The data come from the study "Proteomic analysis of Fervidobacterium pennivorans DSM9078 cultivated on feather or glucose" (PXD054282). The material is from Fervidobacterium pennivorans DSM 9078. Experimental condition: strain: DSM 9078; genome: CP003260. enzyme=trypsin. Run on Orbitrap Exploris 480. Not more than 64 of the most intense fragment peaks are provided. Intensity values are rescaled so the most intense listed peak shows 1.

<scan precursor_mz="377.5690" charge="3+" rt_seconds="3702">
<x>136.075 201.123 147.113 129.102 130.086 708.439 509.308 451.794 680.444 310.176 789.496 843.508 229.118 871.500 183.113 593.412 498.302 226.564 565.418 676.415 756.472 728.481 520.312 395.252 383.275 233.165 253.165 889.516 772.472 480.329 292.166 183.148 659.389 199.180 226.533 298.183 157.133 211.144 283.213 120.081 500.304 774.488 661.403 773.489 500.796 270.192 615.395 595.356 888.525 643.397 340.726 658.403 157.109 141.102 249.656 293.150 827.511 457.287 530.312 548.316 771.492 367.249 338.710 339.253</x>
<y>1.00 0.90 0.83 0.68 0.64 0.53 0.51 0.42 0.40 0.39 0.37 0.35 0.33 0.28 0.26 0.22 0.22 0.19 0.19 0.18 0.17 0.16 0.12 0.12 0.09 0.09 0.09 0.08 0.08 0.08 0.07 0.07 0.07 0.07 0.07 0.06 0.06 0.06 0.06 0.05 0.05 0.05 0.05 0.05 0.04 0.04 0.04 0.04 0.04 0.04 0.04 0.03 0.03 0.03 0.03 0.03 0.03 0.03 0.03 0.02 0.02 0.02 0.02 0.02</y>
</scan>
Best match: LDLLRPIYK
Certainty: firm, 99%
Molecular formula: C54H91N13O13
Mass error: -0.7 ppm
Intensity explained: 73%
Cleavages seen: 8 of 8
Species: Fervidobacterium pennivorans
Peak assignments: 147.113 y1 +K, 310.176 y2 +Y, 520.312 y4 +PI, 676.415 y5 +R, 338.710 y5²⁺, 789.496 y6 +L, 395.252 y6²⁺, 451.794 y7²⁺ +L, 509.308 y8²⁺ +D, 229.118 b2 +LD, 708.439 b6, 129.102 y1-H2O, 130.086 y1-NH3, 292.166 y2-H2O, 293.150 y2-NH3, 659.389 y5-NH3, 772.472 y6-NH3, 500.304 y8-H2O²⁺, 500.796 y8-NH3²⁺, 201.123 a2, 680.444 a6, 183.148 internal PI-CO, 211.144 internal PI, 270.192 internal LR, 383.275 internal LLR, 480.329 internal LLRP, 498.302 internal DLLR, 136.075 imm(Y)